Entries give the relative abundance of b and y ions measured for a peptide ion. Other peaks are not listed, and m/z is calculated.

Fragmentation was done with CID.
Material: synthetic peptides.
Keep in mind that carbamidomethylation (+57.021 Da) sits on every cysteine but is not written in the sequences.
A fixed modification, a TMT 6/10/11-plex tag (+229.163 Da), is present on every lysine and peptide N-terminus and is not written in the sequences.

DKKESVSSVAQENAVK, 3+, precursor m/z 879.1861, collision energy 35
* 345.20 -> 20 <b1>,
* 376.28 -> 60 <y1>,
* 546.38 -> 40 <y3>,
* 660.42 -> 60 <y4>,
* 687.93 -> 40 <b6 2+>,
* 731.45 -> 20 <b7 2+>,
* 774.96 -> 40 <b8 2+>,
* 789.47 -> 40 <y5>,
* 824.50 -> 60 <b9 2+>,
* 860.02 -> 80 <b10 2+>,
* 917.53 -> 20 <y6>,
* 924.05 -> 20 <b11 2+>,
* 967.55 -> 20 <y14 2+>,
* 988.56 -> 100 <y7>,
* 1045.59 -> 40 <b13 2+>,
* 1081.11 -> 60 <b14 2+>,
* 1130.64 -> 40 <b15 2+>,
* 1146.18 -> 40 <y15 2+>

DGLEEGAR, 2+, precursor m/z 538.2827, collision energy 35
* 175.12 -> 20 <y1>,
* 246.16 -> 3 <y2>,
* 303.18 -> 73 <y3>,
* 345.20 -> 52 <b1>,
* 366.19 -> 2 <y7 2+>,
* 402.22 -> 12 <b2>,
* 432.22 -> 71 <y4>,
* 515.30 -> 51 <b3>,
* 561.26 -> 8 <y5>,
* 644.35 -> 100 <b4>,
* 674.35 -> 9 <y6>,
* 731.37 -> 67 <y7>,
* 773.39 -> 74 <b5>,
* 830.41 -> 21 <b6>,
* 901.45 -> 36 <b7>

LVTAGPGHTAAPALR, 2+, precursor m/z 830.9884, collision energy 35
* 288.20 -> 1 <y2>,
* 343.25 -> 52 <b1>,
* 359.24 -> 1 <y3>,
* 442.32 -> 49 <b2>,
* 456.29 -> 29 <y4>,
* 481.78 -> 5 <b8 2+>,
* 495.78 -> 1 <y10 2+>,
* 524.29 -> 4 <y11 2+>,
* 527.33 -> 15 <y5>,
* 532.31 -> 7 <b9 2+>,
* 543.37 -> 48 <b3>,
* 559.81 -> 4 <y12 2+>,
* 567.83 -> 8 <b10 2+>,
* 598.37 -> 15 <y6>,
* 603.35 -> 20 <b11 2+>,
* 610.33 -> 4 <y13 2+>,
* 614.41 -> 47 <b4>,
* 651.87 -> 3 <b12 2+>,
* 659.86 -> 9 <y14 2+>,
* 671.43 -> 56 <b5>,
* 687.39 -> 9 <b13 2+>,
* 699.41 -> 28 <y7>,
* 743.93 -> 9 <b14 2+>,
* 768.48 -> 4 <b6>,
* 836.47 -> 8 <y8>,
* 893.50 -> 7 <y9>,
* 962.56 -> 17 <b8>,
* 990.55 -> 67 <y10>,
* 1047.57 -> 100 <y11>,
* 1063.61 -> 8 <b9>,
* 1118.61 -> 49 <y12>,
* 1134.65 -> 18 <b10>,
* 1205.68 -> 36 <b11>,
* 1219.65 -> 85 <y13>,
* 1318.72 -> 53 <y14>,
* 1373.77 -> 3 <b13>,
* 1486.86 -> 14 <b14>

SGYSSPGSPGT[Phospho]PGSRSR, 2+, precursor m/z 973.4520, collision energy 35
* 317.20 -> 1 <b1>,
* 374.22 -> 3 <b2>,
* 505.28 -> 2 <y4>,
* 537.29 -> 8 <b3>,
* 541.24 -> 1 <y10 2+>,
* 562.31 -> 1 <y5>,
* 569.75 -> 1 <y11 2+>,
* 624.32 -> 9 <b4>,
* 659.36 -> 100 <y6>,
* 711.35 -> 25 <b5>,
* 808.40 -> 7 <b6>,
* 815.35 -> 2 <y16 2+>,
* 840.37 -> 1 <y7>,
* 842.88 -> 2 <b15 2+>,
* 865.43 -> 8 <b7>,
* 886.40 -> 5 <b16 2+>,
* 897.39 -> 21 <y8>,
* 952.46 -> 29 <b8>,
* 994.45 -> 13 <y9>,
* 1049.51 -> 3 <b9>,
* 1081.48 -> 5 <y10>,
* 1106.53 -> 1 <b10>,
* 1138.50 -> 8 <y11>,
* 1235.55 -> 15 <y12>,
* 1287.55 -> 4 <b11>,
* 1322.58 -> 4 <y13>,
* 1409.62 -> 2 <y14>,
* 1441.62 -> 1 <b13>,
* 1572.68 -> 1 <y15>,
* 1629.70 -> 1 <y16>,
* 1684.75 -> 2 <b15>,
* 1771.79 -> 1 <b16>

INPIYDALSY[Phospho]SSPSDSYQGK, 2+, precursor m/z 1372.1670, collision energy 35
* 433.30 -> 6 <y2>,
* 457.30 -> 16 <b2>,
* 554.35 -> 6 <b3>,
* 561.36 -> 8 <y3>,
* 667.43 -> 17 <b4>,
* 724.42 -> 5 <y4>,
* 811.45 -> 72 <y5>,
* 830.50 -> 18 <b5>,
* 926.48 -> 7 <y6>,
* 945.52 -> 100 <b6>,
* 1013.51 -> 5 <y7>,
* 1016.56 -> 27 <b7>,
* 1038.95 -> 1 <y16 2+>,
* 1095.50 -> 1 <y17 2+>,
* 1110.56 -> 62 <y8>,
* 1129.65 -> 37 <b8>,
* 1144.02 -> 2 <y18 2+>,
* 1197.59 -> 21 <y9>,
* 1201.04 -> 3 <y19 2+>,
* 1216.68 -> 16 <b9>,
* 1284.63 -> 32 <y10>,
* 1459.71 -> 7 <b10>,
* 1527.66 -> 11 <y11>,
* 1546.74 -> 6 <b11>,
* 1614.69 -> 22 <y12>,
* 1633.77 -> 7 <b12>,
* 1727.77 -> 10 <y13>,
* 1730.82 -> 1 <b13>,
* 1798.81 -> 50 <y14>,
* 1817.86 -> 2 <b14>,
* 1913.84 -> 11 <y15>,
* 1932.88 -> 28 <b15>

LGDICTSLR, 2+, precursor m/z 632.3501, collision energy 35
* 288.20 -> 1 <y2>,
* 343.25 -> 9 <b1>,
* 375.24 -> 2 <y3>,
* 400.28 -> 3 <b2>,
* 476.28 -> 2 <y4>,
* 515.30 -> 100 <b3>,
* 749.40 -> 89 <y6>,
* 788.42 -> 8 <b5>,
* 864.42 -> 2 <y7>,
* 889.47 -> 6 <b6>,
* 921.45 -> 22 <y8>,
* 976.50 -> 10 <b7>,
* 1089.58 -> 9 <b8>